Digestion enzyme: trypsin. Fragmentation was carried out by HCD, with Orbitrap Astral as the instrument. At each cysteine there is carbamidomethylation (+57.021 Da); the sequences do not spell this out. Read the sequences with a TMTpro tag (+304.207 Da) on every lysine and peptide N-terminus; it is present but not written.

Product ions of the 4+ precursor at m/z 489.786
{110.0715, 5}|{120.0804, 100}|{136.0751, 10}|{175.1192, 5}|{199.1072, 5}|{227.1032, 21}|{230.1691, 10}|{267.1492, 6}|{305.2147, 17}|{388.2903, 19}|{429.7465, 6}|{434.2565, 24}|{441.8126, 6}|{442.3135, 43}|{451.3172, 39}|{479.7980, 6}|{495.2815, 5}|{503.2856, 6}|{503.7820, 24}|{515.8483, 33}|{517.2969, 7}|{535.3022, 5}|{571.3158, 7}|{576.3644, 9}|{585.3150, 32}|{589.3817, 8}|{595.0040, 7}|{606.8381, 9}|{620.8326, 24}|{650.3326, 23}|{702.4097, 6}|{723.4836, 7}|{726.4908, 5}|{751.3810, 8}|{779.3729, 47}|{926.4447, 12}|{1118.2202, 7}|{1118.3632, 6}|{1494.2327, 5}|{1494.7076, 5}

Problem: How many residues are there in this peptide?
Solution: The peptide is 8 residues long.

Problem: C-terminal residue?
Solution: K = lysine.

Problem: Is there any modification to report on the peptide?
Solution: No modifications to list.

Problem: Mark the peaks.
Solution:
- 451.3172: y1 +K
- 442.3135: y2(2+) +K
- 515.8483: y3(2+) +F
- 589.3817: y4(2+) +F
- 434.2565: b1 +E
- 535.3022: b2 +T
- 650.3326: b3 +D
- 779.3729: b4 +E
- 926.4447: b5 +F
- 702.4097: y6-18(2+)
- 517.2969: b2-18
- 751.3810: a4
- 120.0804: F immonium
- 305.2147: whole tag

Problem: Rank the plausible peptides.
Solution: ETDEFFKK
Confidence in the match: 99%

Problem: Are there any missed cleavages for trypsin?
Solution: 1 found, after K7.